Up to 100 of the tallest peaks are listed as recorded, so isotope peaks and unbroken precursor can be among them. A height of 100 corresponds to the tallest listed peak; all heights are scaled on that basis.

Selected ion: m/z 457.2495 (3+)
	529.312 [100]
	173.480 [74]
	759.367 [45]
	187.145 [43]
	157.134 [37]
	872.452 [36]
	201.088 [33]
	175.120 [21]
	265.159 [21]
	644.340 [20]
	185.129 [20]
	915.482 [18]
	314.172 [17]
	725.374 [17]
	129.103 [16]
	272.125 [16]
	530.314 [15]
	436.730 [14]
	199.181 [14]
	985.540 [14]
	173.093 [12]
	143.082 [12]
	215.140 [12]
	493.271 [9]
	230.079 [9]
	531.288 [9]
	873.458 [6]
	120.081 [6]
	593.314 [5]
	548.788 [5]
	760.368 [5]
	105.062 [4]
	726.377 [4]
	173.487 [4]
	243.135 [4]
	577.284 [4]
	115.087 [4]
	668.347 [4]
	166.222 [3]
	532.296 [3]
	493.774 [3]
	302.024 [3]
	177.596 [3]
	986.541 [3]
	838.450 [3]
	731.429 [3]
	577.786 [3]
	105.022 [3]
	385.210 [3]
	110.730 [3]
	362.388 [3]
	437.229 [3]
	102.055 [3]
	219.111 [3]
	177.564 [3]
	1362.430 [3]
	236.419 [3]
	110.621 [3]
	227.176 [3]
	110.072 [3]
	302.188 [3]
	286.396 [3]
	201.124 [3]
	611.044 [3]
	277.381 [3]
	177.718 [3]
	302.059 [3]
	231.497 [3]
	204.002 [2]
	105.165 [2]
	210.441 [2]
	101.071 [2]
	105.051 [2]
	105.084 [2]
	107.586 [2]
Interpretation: LAAELLDDPKER (near certain, 99%)
Molecular formula: C59H100N16O21; Monoisotopic mass: 1368.7249 Da; Mass error: +1.3 ppm; Explained intensity: 63%; Backbone bonds with an ion: 7 of 11; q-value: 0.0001; Protein's organism: Nitratidesulfovibrio vulgaris; Observed mass: 1368.727 Da; Residues the ladder does not order: L1-A2, A3-E4, P9-E11
Peak assignments: 102.055 is E immonium | 115.087 is int AA-CO | 143.082 is int AA | 157.134 is a2 | 173.093 is int AE-CO | 175.120 is y1 | 185.129 is b2 | 199.181 is int LL-CO | 201.088 is int AE | 215.140 is int EL-CO | 227.176 is int LL | 243.135 is int EL | 265.159 is y4++ | 272.125 is int AAE | 314.172 is int AEL | 385.210 is b4 | 436.730 is y7++ | 437.229 is y7++ M+1 | 493.271 is y8++ | 493.774 is y8++ M+1 | 529.312 is y4 | 530.314 is y4 M+1 | 548.788 is y9-H2O++ | 593.314 is y10++ | 644.340 is y5 | 759.367 is y6 | 760.368 is y6 M+1 | 872.452 is y7 | 873.458 is y7 M+1 | 985.540 is y8 | 986.541 is y8 M+1

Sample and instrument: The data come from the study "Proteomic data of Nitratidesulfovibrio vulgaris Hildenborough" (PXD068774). Organism(s): Nitratidesulfovibrio vulgaris str. Hildenborough. Sample conditions: strain: Hildenborough DSM 644; material: whole cell pellet; treatment: no sulfamethoxazole; dose: 0 µM; medium: hydrogen, acetate, sulfate; time: day 31, late stationary phase; extract: tryptic digest of crude extract. The proteins had been digested by trypsin. The spectra come from Orbitrap Fusion, and fragmentation was by HCD.